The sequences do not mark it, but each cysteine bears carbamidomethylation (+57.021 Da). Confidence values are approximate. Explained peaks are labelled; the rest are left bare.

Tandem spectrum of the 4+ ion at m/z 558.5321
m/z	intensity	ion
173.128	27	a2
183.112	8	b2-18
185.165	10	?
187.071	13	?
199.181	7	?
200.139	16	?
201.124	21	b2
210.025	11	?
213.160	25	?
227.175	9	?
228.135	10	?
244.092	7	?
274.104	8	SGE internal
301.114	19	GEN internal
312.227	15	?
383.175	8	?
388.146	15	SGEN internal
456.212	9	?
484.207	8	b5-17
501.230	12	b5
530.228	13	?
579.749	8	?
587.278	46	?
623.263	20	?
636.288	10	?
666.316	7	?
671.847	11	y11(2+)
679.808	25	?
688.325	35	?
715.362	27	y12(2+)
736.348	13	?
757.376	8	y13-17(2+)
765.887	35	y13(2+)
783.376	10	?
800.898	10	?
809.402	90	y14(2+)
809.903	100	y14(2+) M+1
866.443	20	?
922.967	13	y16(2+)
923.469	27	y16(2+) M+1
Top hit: LSGENISTSGERDNFHNLLK
Confidence: probable, 90%
PTMs: none
Chemical formula: C94H151N29O34
Precursor mass error: +0.7 ppm
Share of listed intensity explained: 55%
Organism: Caenorhabditis elegans
Precursor neutral mass: 2230.099 Da
Order taken from the database: L1-S2, G3-E4, G10-K20

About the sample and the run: Sample organism: Caenorhabditis elegans. Sample conditions: material: whole worms; extract: tryptic digest of worm lysate. enzyme=trypsin. Analysis was carried out on Q Exactive.